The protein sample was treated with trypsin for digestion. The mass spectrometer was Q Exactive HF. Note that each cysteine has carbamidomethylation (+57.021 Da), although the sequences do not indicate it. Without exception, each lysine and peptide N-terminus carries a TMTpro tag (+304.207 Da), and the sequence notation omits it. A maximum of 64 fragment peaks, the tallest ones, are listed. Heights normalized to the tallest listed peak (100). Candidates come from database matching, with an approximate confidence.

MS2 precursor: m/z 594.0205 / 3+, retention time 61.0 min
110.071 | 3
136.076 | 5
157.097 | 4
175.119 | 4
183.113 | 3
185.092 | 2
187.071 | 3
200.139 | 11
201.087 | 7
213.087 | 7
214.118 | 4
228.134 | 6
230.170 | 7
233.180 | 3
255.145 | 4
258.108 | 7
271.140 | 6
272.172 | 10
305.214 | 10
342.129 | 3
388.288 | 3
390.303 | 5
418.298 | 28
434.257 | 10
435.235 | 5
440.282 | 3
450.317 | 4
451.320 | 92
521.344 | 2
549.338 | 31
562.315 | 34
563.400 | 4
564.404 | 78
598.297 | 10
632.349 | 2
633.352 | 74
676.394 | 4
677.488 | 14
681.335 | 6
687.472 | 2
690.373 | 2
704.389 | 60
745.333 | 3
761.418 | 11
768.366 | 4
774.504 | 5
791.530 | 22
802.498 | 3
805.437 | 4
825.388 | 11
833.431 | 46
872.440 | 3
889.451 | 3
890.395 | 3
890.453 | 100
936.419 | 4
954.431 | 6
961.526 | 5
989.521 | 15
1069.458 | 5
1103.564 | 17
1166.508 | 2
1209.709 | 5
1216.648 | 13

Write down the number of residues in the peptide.
11 amino acid residues.

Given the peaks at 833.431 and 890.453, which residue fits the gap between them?
Taking the difference yields 57.022, in agreement with glycine (G), residue mass 57.021.

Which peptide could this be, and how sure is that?
EQAAEGVNLIK [near certain]

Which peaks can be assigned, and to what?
{"890.453": "b_6", "451.320": "y_1", "564.404": "y_2", "633.352": "b_3", "704.389": "b_4", "833.431": "b_5", "562.315": "b_2", "791.530": "y_4", "1103.564": "b_8", "989.521": "b_7", "677.488": "y_3", "1216.648": "b_9", "200.139": "int(NL-CO)", "434.257": "b_1", "305.214": "whole tag", "201.087": "int(AE)", "258.108": "int(AEG)", "228.134": "int(NL)", "271.140": "int(QAA)", "961.526": "a_7", "774.504": "y_4-NH3", "157.097": "int(GV)", "214.118": "int(VN)", "805.437": "a_5", "676.394": "a_4", "872.440": "b_6-H2O", "187.071": "int(EG)"}

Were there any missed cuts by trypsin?
Missed sites: 0.

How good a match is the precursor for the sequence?
The expected m/z is 594.0202, making the error +0.5 ppm.